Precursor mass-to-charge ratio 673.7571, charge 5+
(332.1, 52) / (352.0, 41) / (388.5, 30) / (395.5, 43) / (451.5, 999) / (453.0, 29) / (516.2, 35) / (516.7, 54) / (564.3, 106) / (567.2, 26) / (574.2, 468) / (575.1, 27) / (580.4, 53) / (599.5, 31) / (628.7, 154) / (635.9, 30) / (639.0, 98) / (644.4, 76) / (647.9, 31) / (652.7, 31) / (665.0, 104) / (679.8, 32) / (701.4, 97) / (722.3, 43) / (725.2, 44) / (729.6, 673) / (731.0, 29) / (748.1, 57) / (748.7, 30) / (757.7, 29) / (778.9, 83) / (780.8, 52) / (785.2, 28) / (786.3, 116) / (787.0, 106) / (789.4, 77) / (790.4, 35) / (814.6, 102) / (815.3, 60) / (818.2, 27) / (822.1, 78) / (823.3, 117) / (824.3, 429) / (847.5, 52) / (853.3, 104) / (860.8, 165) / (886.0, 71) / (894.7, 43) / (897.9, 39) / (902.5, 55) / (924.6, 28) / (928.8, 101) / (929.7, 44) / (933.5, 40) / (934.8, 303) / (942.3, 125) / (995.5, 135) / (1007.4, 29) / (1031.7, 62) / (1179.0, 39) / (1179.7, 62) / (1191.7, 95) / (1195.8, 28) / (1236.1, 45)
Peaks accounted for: 451.5 y1, 564.3 y2, 778.9 y14 3+, 789.4 b4, 814.6 y11-H2O 2+, 823.3 y11 2+, 860.8 b9 2+, 902.5 b5, 942.3 b10 2+
Best hit: (tmtpro)-QLENLEQQK(tmtpro)YDDEDISEDIK(tmtpro) (firm, 99%)
Elemental formula: C127[13C]21H237N29[15N]6O52 | Theoretical neutral mass: 3363.7503 Da | Intensity explained: 28% | Cleavages seen: 7 of 19 | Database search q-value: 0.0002 | Protein: V-type proton ATPase subunit H (Atp6v1h, Q8BVE3) | Protein positions: 317-336 | Protein's organism: Mus musculus | Neutral mass: 3363.749 Da | Order taken from the database: Q1-N4, Q7-K9, D11-D18

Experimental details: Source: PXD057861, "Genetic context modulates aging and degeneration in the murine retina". Organism(s): Mus musculus. The digesting enzyme was trypsin. Setup: Orbitrap Eclipse, CID. Expect fragment mass errors of up to 0.5 m/z.